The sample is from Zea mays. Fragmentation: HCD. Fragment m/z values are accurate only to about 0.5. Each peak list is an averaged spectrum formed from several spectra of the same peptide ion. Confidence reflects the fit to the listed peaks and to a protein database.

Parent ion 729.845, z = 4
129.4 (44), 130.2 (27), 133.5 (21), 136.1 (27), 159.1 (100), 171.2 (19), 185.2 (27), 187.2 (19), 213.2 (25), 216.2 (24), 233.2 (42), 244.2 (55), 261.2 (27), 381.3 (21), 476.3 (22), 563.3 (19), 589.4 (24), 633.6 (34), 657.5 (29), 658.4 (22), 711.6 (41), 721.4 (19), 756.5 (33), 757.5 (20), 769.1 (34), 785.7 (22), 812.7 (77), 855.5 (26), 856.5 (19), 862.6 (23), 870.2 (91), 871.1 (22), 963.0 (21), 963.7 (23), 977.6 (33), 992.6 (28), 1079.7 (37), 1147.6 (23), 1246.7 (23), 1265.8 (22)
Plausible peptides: {"LFTNISGDGSWDSDGVWSHVVFEHPK": "high, 99%"}
Calculated mass: 2915.3515 Da
Backbone bonds with an ion: 15 of 25
Annotation: y2 at 244.2, y3 at 381.3, y5 at 657.5, y6 at 756.5, y7 at 855.5, y8 at 992.6, y9 at 1079.7, y10 at 1265.8, y10 2+ at 633.6, y12 2+ at 711.6, y13 2+ at 769.1, y14 2+ at 812.7, y15 2+ at 870.2, b2 at 261.2, b4 at 476.3, b5 at 589.4, a2 at 233.2, b18 2+ or y16 2+ at 963.0, imm(W) at 159.1, y6 isotope at 757.5